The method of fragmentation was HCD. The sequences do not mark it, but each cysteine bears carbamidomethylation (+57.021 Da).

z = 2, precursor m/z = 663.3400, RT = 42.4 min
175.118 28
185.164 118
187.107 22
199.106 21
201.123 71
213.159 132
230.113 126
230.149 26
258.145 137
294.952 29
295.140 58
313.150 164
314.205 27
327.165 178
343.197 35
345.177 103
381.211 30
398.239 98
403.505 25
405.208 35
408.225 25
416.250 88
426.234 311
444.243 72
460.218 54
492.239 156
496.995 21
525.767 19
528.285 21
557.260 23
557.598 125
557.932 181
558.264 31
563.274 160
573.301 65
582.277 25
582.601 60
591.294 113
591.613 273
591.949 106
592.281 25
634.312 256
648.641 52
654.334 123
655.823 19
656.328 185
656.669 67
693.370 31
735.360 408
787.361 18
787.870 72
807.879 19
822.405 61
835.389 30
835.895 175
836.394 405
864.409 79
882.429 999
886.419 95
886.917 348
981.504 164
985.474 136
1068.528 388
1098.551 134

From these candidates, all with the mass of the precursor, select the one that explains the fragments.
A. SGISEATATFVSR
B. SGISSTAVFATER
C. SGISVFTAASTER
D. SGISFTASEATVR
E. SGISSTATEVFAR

C = SGISVFTAASTER.

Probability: 90%
Identified fragments: 175.12: y1, 405.21: y3, 492.24: y4, 563.27: y5, 634.31: y6, 735.36: y7, 882.43: y8, 981.50: y9, 1068.53: y10, 258.15: b3, 345.18: b4, 444.24: b5, 864.41: y8-18, 525.77: y10-18^2, 327.17: b4-18, 426.23: b5-18, 573.30: b6-18, 230.15: a3, 416.25: a5, 654.33: prec-18^2, 187.11: int SV, 201.12: int IS, 230.11: int AAS